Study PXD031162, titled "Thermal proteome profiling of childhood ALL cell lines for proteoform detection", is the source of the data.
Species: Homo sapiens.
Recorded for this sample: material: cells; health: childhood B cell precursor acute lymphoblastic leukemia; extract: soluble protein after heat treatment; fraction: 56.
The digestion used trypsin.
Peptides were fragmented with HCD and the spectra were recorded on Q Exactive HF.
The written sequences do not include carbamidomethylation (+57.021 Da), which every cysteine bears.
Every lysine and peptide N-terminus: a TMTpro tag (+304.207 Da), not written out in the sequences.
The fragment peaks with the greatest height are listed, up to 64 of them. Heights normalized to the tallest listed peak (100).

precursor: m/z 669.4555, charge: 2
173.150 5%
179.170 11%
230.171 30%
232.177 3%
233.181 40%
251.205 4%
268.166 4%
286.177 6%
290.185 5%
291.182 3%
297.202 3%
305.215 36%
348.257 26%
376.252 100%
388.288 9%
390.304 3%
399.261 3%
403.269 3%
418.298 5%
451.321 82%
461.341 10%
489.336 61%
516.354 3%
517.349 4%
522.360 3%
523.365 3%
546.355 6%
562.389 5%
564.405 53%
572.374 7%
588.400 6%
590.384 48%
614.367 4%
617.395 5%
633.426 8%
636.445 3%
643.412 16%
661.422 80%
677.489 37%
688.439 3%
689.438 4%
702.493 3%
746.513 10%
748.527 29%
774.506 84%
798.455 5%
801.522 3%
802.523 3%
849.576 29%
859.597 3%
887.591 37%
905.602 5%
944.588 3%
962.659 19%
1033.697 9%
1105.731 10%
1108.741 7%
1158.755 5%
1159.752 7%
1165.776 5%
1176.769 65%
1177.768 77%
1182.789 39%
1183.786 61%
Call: ALTALLK
Assignment confidence: 90%
Lower-ranked matches: ALTAILK (prob. 5%)
These differ only by I and L, which have the same mass.
Chemical formula: C50[13C]14H114N10[15N]4O15
Theoretical neutral mass: 1336.8939 Da
Matched intensity: 62%
Backbone bonds with an ion: 6 of 6
Measured neutral mass: 1336.896 Da
Order taken from the database: none
Ions assigned (best match):
- int LTA-H2O, 268.166
- int LTA, 286.177
- intact tag, 305.215
- a1, 348.257
- b1, 376.252
- int LTAL, 399.261
- y1, 451.321
- a2, 461.341
- b2, 489.336
- a3, 562.389
- y2, 564.405
- b3-H2O, 572.374
- b3, 590.384
- a4, 633.426
- b4-H2O, 643.412
- b4, 661.422
- y3, 677.489
- a5, 746.513
- y4, 748.527
- b5, 774.506
- y5, 849.576
- a6, 859.597
- b6, 887.591
- y6, 962.659